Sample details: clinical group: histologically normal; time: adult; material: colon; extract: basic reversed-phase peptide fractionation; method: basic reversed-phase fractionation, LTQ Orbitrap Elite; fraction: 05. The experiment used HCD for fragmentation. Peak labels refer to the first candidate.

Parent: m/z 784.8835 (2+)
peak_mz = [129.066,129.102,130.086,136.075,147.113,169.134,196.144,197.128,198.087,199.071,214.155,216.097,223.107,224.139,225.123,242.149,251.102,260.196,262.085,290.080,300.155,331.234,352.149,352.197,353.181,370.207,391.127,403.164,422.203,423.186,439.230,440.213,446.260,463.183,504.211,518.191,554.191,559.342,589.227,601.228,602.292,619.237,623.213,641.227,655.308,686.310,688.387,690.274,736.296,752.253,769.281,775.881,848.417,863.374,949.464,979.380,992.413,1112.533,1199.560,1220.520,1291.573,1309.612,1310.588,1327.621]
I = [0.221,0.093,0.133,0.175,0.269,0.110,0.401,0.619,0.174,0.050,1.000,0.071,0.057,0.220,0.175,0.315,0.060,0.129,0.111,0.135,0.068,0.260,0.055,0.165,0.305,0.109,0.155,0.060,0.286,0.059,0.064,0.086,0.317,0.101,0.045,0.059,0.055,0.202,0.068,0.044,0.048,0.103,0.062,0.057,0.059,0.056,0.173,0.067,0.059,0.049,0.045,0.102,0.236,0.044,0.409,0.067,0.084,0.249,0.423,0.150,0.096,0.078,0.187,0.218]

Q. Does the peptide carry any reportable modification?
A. Yes: carbamidomethylation on C7.

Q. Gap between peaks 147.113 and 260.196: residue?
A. The interval measures 113.083 and matches leucine or isoleucine (L/I), residue mass 113.084.

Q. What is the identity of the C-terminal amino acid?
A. Lysine (K)

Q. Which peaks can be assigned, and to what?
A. 129.102 [y1-18], 130.086 [y1-17], 136.075 [Y immonium], 147.113 [y1], 198.087 [int. QS-18], 214.155 [a2], 216.097 [int. QS], 223.107 [int. SY-28], 224.139 [b2-18], 225.123 [b2-17], 242.149 [b2], 251.102 [int. SY], 260.196 [y2], 262.085 [int. TC[+57.0215]], 290.080 [int. C[+57.0215]E], 300.155 [int. IDA], 331.234 [y3], 352.149 [int. SYT], 352.197 [b3-18], 353.181 [b3-17], 370.207 [b3], 391.127 [int. TC[+57.0215]E], 403.164 [int. C[+57.0215]EI], 439.230 [b4-18], 440.213 [b4-17], 446.260 [y4], 504.211 [int. TC[+57.0215]EI], 518.191 [int. C[+57.0215]EID], 554.191 [int. YTC[+57.0215]E], 559.342 [y5], 602.292 [b5-18], 655.308 [y11-18^2+], 688.387 [y6], 775.881 [precursor-18^2+], 848.417 [y7], 863.374 [b7-18], 949.464 [y8], 992.413 [b8-18], 1112.533 [y9], 1199.560 [y10], 1220.520 [b10-18], 1309.612 [y11-18], 1310.588 [y11-17], 1327.621 [y11]

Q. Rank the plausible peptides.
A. QIQSYTC[+57.0215]EIDALK 99%